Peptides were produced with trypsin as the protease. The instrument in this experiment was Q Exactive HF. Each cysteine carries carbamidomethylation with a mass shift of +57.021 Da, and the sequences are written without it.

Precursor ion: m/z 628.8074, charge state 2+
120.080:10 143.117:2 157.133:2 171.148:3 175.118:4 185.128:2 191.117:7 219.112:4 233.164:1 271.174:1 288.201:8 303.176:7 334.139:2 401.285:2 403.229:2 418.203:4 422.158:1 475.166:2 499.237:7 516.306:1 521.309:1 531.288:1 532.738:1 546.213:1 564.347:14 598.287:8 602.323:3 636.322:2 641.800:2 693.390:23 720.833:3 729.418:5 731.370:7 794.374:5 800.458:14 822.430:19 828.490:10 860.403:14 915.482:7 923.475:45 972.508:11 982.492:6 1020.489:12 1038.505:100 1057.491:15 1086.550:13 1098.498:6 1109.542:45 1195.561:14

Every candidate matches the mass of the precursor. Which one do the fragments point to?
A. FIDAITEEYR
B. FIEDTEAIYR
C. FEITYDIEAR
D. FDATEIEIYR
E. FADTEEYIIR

FADTEEYIIR (E).

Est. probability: 99%
Identified fragments:
120.08: imm F
175.12: y1
191.12: a2
219.11: b2
271.17: y2-NH3
288.20: y2
334.14: b3
401.29: y3
475.17: internal DTEE
546.21: b5-H2O
564.35: y4
693.39: y5
822.43: y6
923.48: y7
1020.49: y8-H2O
1038.51: y8
1109.54: y9